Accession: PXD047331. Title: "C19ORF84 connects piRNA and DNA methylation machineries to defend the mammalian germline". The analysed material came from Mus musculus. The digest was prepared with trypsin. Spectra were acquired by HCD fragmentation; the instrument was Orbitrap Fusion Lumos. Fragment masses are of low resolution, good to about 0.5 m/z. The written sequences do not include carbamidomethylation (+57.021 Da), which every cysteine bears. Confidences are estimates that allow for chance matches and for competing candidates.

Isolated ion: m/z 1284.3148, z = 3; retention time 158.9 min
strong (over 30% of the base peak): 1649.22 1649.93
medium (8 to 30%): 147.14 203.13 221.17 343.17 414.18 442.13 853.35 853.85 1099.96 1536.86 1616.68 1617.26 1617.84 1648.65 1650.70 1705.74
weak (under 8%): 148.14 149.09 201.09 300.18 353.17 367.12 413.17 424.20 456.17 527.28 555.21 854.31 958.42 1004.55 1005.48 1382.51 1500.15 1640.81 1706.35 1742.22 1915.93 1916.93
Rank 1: EAVAALPSDVTTQSVM(+15.99)GFDPLPPLDTIYSYVRPER
How sure: low
Alternative assignments: none close
What each peak is: 853.85 y14++, 1915.93 y16, 958.42 y16++, 1649.22 y29++, 300.18 b3, 442.13 b5, 555.21 b6, 1616.68 b16, 353.17 b4-H2O, 424.20 b5-H2O, 1382.51 b27-H2O++, 343.17 a4, 414.18 a5, 527.28 a6, 1705.74 y14 or y30++, 1916.93 y16 M+1